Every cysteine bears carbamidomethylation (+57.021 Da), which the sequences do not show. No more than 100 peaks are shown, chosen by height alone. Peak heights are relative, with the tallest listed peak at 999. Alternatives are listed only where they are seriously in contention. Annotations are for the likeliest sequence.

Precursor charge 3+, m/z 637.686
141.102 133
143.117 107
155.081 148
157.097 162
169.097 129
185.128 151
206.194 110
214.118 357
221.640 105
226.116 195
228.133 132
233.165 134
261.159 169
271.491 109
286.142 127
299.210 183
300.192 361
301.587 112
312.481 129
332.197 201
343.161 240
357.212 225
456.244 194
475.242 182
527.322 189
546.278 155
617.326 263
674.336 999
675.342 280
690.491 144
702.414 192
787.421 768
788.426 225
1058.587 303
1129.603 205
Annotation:
y6: 674.336
y7: 787.421
b3: 214.118
y6 M+1: 675.342
internal-GGLD: 343.161
y7 M+1: 788.426
y11: 1129.603
y3: 475.242
b2: 157.097
y4: 546.278
internal-IA: 185.128
internal-GGL: 228.133
internal-GLD: 286.142
Candidate: VGGLDIGGIAGTILGAAYHR
P(correct): 90%
Modified residues: none | Elemental formula: C85H139N25O25 | Calculated monoisotopic mass: 1910.0374 Da | Share of listed intensity explained: 51% | Bonds covered: 7 of 19 | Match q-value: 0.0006 | Protein match: Nicotinate-nucleotide--dimethylbenzimidazole phosphoribosyltransferase (cobT, E6MHU7) | Species: Pseudoramibacter alactolyticus | Precursor neutral mass: 1910.036 Da

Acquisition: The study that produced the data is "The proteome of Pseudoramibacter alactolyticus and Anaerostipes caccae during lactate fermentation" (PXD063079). Species in the dataset: Anaerostipes caccae and Pseudoramibacter alactolyticus. Digested with trypsin. These are HCD spectra acquired on Q Exactive.